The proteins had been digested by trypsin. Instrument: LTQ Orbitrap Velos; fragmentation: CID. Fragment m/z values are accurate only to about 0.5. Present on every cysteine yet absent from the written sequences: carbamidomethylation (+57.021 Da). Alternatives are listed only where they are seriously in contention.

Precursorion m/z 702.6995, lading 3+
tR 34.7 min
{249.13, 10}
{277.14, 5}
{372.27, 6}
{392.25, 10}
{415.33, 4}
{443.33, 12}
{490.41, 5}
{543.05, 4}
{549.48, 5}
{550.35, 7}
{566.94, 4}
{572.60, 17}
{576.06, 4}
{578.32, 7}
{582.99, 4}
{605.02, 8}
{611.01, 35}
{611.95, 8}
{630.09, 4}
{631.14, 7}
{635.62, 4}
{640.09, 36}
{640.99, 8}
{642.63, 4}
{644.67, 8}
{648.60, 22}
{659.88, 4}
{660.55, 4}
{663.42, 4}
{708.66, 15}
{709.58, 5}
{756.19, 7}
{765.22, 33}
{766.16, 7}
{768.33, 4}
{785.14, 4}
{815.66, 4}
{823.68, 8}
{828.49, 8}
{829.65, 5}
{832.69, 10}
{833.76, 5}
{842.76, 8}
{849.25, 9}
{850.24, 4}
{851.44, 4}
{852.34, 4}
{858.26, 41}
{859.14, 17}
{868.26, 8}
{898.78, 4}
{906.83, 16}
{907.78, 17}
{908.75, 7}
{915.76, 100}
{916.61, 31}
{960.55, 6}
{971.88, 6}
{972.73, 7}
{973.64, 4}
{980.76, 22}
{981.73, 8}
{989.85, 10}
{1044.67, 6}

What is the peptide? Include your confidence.
YLDWIHGHIRDKEAPQK, secure

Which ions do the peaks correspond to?
249.13 a2
277.14 b2
372.27 y3
392.25 b3
443.33 y4
543.05 y9++
572.60 y14+++ or y5
578.32 b4
611.01 y15+++
640.09 y11++
708.66 y12++
765.22 y13++
815.66 y7
823.68 b13-H2O++
828.49 b6
829.65 b6 M+1
832.69 b13++
849.25 y14-H2O++
858.26 y14++
868.26 b14++
907.78 b15-H2O++
915.76 y15++
980.76 b16++

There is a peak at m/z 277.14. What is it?
Identity of m/z 277.14: b2 - the first 2 residues (YL), charge 1+.

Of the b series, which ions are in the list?
b2, b3, b4, b6, b13, b14 and b16.

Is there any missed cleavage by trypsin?
The number of missed sites is 2: after R10 and K12.

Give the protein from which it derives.
Vitamin K-dependent protein C (PROC, P04070), residues 441 to 457.